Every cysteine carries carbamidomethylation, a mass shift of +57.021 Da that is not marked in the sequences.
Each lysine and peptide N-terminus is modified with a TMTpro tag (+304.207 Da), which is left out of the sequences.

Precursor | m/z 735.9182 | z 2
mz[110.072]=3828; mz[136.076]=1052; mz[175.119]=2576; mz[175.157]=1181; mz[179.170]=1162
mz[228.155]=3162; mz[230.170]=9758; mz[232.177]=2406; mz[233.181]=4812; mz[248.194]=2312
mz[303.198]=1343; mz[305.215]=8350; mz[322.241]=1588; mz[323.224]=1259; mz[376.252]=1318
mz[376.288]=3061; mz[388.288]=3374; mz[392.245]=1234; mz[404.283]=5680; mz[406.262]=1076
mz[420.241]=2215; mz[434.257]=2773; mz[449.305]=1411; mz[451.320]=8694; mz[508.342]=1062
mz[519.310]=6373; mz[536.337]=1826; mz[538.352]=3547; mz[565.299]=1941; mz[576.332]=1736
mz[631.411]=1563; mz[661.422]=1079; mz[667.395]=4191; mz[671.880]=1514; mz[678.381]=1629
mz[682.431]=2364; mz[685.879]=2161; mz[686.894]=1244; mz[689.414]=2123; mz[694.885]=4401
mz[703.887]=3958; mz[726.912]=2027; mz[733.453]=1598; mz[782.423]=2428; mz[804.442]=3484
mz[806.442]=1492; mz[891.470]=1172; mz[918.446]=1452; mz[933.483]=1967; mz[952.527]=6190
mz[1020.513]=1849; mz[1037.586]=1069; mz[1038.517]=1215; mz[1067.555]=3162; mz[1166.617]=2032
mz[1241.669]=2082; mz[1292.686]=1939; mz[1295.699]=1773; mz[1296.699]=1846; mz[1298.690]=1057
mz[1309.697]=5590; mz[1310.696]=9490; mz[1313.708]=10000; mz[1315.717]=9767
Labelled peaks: tag ion = 305.22, a1 = 376.29, b1 = 404.28, y1 = 451.32, b2 = 519.31, y2 = 538.35, b3 = 576.33, a4 = 661.42, y3 = 667.40, b4 = 689.41, prec-H2O²⁺ = 726.91, y4 = 782.42, b5 = 804.44, b6 = 933.48, y6 = 952.53, b7 = 1020.51, y7 = 1067.56
What it could be:
- VN(+0.98)GLDESK: 0.99
Modifications: deamidation on N2
Chemical formula: C51[13C]14H109N11[15N]4O22
Theoretical neutral mass: 1469.8223 Da
Error: -0.3 ppm
Share of listed intensity explained: 34%
From protein: Unconventional myosin-Ib (MYO1B, O43795)
Protein positions: 292-299
Observed mass: 1469.822 Da

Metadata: Recorded for this sample: organism: Homo sapiens; influenza A virus; strain: A549; material: cells; fraction: F13. Digestion was done with trypsin. The peptide ions were fragmented by HCD.